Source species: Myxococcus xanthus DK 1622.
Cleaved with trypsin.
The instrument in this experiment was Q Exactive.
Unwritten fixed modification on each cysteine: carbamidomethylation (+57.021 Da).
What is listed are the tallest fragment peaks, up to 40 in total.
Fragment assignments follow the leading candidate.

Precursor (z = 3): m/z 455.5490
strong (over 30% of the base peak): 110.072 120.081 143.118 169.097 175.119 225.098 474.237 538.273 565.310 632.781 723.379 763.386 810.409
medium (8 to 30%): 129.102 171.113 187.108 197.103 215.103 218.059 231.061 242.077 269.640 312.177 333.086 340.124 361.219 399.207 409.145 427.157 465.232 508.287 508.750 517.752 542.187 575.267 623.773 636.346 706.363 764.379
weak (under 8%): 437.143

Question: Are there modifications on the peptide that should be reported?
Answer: Negative.

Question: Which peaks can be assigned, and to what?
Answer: y1 +R 175.12; y2 +H 312.18; y4 +PE 538.27; y4^2+ 269.64; y6 +PA 706.36; y7 +G 763.39; b2 +GL 171.11; a2 143.12; internal-GCD 333.09; imm H 110.07

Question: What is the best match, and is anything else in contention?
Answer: GLGCDVGPAPEHR (90%)
Looks chimeric with: VDDSHSSAGFSVR [z=3] - b2 215.10; y3 361.22; y4 508.29; y5 565.31; y6 636.35; y7 723.38; y8 810.41